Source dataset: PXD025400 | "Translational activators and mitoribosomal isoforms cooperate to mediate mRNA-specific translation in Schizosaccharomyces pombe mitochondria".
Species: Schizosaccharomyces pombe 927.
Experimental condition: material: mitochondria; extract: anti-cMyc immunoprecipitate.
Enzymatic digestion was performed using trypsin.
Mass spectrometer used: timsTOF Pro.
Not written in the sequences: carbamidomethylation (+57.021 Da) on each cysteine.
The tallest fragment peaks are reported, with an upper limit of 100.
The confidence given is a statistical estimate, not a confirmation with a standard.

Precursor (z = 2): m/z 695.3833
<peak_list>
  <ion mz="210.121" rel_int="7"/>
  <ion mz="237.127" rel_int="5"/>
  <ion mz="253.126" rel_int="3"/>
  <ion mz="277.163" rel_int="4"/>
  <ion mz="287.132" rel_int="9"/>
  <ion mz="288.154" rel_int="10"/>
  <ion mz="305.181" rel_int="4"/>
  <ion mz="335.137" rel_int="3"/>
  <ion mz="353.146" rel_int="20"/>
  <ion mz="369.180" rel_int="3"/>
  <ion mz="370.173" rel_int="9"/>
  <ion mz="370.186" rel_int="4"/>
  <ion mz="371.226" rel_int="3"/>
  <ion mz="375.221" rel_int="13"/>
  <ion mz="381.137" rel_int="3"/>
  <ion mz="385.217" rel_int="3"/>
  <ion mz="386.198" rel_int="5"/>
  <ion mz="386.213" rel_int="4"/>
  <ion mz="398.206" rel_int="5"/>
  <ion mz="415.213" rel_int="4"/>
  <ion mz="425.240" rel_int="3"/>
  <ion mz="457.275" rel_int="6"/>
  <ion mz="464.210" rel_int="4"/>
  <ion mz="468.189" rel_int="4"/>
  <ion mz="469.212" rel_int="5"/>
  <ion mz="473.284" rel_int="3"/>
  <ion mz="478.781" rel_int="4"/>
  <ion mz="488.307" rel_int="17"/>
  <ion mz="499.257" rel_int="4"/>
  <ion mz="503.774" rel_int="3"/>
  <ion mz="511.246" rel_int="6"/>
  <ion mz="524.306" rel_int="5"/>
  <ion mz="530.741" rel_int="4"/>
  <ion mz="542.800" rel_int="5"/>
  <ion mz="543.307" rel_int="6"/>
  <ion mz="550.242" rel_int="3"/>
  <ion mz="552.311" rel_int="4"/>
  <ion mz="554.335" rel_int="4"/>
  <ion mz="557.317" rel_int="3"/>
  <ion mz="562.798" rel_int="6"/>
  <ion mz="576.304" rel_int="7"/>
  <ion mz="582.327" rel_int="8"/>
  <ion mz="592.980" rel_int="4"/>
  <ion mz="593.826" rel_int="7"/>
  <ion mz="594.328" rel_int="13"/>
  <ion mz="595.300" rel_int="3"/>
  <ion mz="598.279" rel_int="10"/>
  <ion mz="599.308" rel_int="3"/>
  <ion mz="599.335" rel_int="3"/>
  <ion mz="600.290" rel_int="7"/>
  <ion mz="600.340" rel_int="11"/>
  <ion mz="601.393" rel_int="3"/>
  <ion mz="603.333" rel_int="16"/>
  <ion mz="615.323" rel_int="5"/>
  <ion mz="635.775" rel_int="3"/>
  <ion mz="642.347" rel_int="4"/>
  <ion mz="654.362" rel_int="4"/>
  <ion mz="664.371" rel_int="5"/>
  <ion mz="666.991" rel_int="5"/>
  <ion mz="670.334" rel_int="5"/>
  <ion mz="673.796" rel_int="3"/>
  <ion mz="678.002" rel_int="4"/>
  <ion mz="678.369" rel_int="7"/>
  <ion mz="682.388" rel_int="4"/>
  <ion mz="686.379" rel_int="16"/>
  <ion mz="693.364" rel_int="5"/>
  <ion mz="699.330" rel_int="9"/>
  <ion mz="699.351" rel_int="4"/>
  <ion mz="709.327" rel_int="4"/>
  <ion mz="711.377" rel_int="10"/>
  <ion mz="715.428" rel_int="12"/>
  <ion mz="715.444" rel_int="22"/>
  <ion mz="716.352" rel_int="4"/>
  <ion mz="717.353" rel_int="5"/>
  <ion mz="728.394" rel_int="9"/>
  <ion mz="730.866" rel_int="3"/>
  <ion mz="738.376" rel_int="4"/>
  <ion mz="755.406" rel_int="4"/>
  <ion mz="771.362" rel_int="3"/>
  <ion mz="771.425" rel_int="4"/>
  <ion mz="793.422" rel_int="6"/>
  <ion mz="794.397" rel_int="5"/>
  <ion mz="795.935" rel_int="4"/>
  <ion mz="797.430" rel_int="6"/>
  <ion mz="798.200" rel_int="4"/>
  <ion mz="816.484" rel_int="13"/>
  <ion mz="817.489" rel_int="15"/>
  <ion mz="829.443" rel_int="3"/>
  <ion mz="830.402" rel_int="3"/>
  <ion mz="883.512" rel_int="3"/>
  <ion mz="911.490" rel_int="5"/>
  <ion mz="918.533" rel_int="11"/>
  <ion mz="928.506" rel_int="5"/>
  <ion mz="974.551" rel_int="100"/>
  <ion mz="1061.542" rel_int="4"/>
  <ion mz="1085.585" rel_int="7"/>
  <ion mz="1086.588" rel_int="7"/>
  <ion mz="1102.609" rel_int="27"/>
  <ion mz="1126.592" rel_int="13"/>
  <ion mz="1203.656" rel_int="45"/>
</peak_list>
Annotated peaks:
  974.551 y9
  1203.656 y11
  1102.609 y10
  488.307 y4
  686.379 prec-H2O 2+
  375.221 y3
  816.484 y7
  715.428 y6
  288.154 b3
  287.132 internal-TQG
  1086.588 y10-NH3 iso1
  1085.585 y10-NH3
  593.826 y11-NH3 2+
  543.307 y10-H2O 2+ iso1
  398.206 b4-H2O
  542.800 y10-H2O 2+
  478.781 y9-H2O 2+
  601.393 y5
  771.362 b8-H2O
ID: SVTQGTTNLIVEK
Probability correct: 0.99
Other candidates: none in contention
Modifications: none | Molecular formula: C59H104N16O22 | Calculated monoisotopic mass: 1388.7511 Da | Mass error: +0.7 ppm | Matched intensity: 40% | Bonds covered: 8 of 12 | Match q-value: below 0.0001 | From protein: Uncharacterized MFS-type transporter PB1E7.08c (SPAPB1E7.08c, Q9C101) | Precursor neutral mass: 1388.752 Da | Stretches of unproven order: S1-V2, G5-T6, V11-K13